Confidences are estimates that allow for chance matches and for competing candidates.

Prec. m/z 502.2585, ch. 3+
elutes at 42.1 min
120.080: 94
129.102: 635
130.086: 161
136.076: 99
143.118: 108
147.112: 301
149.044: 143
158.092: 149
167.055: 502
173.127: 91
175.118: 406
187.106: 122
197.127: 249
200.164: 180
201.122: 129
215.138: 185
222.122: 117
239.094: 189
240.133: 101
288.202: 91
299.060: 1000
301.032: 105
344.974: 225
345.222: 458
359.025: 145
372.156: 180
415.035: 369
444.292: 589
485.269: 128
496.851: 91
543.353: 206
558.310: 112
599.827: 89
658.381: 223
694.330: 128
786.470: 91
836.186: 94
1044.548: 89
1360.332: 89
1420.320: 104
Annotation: 175.118 [y1 +R], 288.202 [y2 +L], 345.222 [y3 +G], 444.292 [y4 +V], 543.353 [y5 +V], 658.381 [y6 +D], 786.470 [y7 +K], 1044.548 [y9 +EE], 558.310 [y10^2 +A], 158.092 [y1-17], 372.156 [b3-18], 215.138 [a2]
Peptide: ELM(+15.99)AEEKDVVGLR
Confidence: 99%
Modifications: oxidation on M3
Intensity explained: 32%
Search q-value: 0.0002
Organism: Nitrospira moscoviensis
Measured neutral mass: 1503.754 Da
Stretches of unproven order: E1-M3

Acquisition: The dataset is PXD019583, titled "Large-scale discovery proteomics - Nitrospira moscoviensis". Organism: Nitrospira moscoviensis. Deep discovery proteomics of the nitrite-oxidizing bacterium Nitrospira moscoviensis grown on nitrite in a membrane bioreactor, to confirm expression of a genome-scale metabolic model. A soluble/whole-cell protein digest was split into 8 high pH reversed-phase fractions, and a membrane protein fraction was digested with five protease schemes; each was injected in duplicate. The sample: run type: fraction series; strain: M-1; genome: NZ_CP011801.1; material: cells; medium: NOB mineral salts medium with nitrite; setting: membrane bioreactor, steady state; extract: soluble protein fraction, high pH reversed-phase fractionated; fraction: high pH fraction 2. The protease used was trypsin. The instrument in this experiment was Q Exactive.